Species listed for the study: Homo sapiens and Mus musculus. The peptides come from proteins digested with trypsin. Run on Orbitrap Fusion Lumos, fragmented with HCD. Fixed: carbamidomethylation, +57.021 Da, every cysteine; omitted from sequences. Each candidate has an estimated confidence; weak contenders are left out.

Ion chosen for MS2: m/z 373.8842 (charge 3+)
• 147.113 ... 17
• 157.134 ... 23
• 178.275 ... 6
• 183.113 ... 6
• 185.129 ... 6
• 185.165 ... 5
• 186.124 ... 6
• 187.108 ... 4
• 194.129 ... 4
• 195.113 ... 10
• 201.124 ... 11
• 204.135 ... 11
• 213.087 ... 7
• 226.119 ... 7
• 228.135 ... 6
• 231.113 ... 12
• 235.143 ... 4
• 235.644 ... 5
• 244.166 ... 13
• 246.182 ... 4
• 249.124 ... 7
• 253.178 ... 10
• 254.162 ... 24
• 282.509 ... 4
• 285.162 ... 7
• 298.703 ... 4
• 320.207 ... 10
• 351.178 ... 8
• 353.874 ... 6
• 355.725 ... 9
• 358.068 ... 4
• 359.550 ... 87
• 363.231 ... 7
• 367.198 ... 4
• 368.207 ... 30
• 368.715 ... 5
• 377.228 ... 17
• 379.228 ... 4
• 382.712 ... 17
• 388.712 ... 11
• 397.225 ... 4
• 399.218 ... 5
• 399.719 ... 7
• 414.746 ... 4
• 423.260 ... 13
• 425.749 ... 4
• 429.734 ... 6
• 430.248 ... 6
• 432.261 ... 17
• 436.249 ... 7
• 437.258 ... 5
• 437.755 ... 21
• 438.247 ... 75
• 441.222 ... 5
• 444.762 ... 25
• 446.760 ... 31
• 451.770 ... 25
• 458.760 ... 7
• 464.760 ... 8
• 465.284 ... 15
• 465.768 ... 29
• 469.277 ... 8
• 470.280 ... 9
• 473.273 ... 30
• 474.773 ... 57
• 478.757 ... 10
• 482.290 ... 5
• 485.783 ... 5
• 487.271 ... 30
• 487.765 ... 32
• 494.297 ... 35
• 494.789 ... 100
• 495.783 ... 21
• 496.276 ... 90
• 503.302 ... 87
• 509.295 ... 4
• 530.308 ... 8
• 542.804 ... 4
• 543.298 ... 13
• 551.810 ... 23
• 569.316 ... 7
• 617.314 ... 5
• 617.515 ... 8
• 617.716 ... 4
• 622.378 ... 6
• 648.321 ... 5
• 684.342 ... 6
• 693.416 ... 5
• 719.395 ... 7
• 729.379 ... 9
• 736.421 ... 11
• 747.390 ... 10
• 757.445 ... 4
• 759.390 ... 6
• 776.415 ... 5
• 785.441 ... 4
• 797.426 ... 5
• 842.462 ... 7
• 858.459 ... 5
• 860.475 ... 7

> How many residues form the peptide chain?
Peptide length = 9 residues.

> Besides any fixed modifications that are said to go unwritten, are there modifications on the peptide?
Yes, it bears carbamylation on the N-terminus.

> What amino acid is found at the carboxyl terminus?
Lysine, K.

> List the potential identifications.
[Carbamyl]-ALVRRNYGK
P(correct): 90%

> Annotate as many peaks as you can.
147.113 (y1) | 186.124 (y2-H2O) | 187.108 (y2-NH3) | 204.135 (y2) | 228.135 (b2) | 320.207 (b5++) | 367.198 (y3) | 368.207 (precursor-NH3+++) | 368.715 (b6-NH3++) | 377.228 (b6++) | 388.712 (y6-NH3++) | 397.225 (y6++) | 438.247 (y7-NH3++) | 446.760 (y7++) | 458.760 (b7++) | 478.757 (b8-NH3++) | 487.271 (b8++) | 494.789 (y8-NH3++) | 503.302 (y8++) | 622.378 (b5-NH3) | 736.421 (b6-NH3) | 776.415 (y6-NH3)

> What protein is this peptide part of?
Nuclear receptor corepressor 1 (NCOR1, O75376, Homo sapiens), residues 489 to 497 (other genes whose proteins hold it: 1).

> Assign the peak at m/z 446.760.
m/z 446.760 = y7++; the last 7 residues (VRRNYGK), charge 2+.